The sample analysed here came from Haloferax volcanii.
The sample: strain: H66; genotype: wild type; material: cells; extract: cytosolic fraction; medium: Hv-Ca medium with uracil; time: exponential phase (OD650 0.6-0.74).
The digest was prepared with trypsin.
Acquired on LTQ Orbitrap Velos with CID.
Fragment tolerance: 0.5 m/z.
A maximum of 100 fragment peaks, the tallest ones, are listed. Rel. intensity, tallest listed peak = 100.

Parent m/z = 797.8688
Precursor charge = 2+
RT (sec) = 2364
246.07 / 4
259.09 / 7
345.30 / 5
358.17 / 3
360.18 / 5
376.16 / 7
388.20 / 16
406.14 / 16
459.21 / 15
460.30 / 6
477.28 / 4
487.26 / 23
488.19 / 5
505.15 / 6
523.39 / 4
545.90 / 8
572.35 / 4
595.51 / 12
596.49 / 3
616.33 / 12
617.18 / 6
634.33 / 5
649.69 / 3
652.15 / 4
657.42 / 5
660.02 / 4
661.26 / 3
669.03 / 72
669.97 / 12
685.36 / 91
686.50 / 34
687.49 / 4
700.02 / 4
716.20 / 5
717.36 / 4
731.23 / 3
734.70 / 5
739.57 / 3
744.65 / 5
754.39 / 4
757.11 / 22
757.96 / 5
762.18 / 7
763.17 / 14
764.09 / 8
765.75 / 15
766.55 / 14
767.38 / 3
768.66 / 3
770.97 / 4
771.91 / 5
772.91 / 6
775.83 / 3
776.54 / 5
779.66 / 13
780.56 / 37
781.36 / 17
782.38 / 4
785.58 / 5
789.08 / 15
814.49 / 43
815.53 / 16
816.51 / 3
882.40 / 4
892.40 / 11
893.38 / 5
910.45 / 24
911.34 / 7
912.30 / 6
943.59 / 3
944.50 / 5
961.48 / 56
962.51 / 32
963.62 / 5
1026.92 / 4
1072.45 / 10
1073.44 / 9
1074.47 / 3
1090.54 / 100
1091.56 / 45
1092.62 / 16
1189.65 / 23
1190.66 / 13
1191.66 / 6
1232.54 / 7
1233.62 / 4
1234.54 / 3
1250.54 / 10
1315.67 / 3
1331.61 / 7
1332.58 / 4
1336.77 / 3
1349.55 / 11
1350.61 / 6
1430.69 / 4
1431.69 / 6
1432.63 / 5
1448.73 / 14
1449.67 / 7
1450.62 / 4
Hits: {"EEFVEM(ox)EPNEVVK": "99%"}
Chemical formula: C69H107N15O26S | Monoisotopic mass: 1593.7232 Da | Share of listed intensity explained: 69% | Bond coverage: 8 of 12 | From protein: Dihydroxyacetone kinase subunit L (dhaL, A0A558GDA3) | Protein's organism: Haloferax volcanii | Precursor neutral mass: 1593.723 Da | Order not fixed by the main ion series: P8-E10, V12-K13
Fragment annotation: b2+ = 259.09, y3+ = 345.30, b3-H2O+ = 388.20, b3+ = 406.14, a4+ = 477.28, b4-H2O+ = 487.26, b4-H2O+ isotope = 488.19, y9++ = 545.90, y10++ = 595.51, b5-H2O+ = 616.33, b5-H2O+ isotope = 617.18, b5+ = 634.33, y11++ = 669.03, y6+ = 685.36, y6+ isotope = 686.50, b6+ = 781.36, b6+ isotope = 782.38, prec-H2O++ = 789.08, y7+ = 814.49, y7+ isotope = 815.53, a7+ = 882.40, b7-H2O+ = 892.40, b7-H2O+ isotope = 893.38, b7+ = 910.45, b7+ isotope = 911.34, y8-H2O+ = 943.59, y8-NH3+ = 944.50, y8+ = 961.48, y8+ isotope = 962.51, y9-H2O+ = 1072.45, y9+ = 1090.54, y9+ isotope = 1091.56, y10+ = 1189.65, y10+ isotope = 1190.66, b10-H2O+ = 1232.54, b10+ = 1250.54, b11-H2O+ = 1331.61, y11+ = 1336.77, b11+ = 1349.55, b11+ isotope = 1350.61, b12-H2O+ = 1430.69, b12-NH3+ = 1431.69, b12-NH3+ isotope = 1432.63, b12+ or y12-NH3+ = 1448.73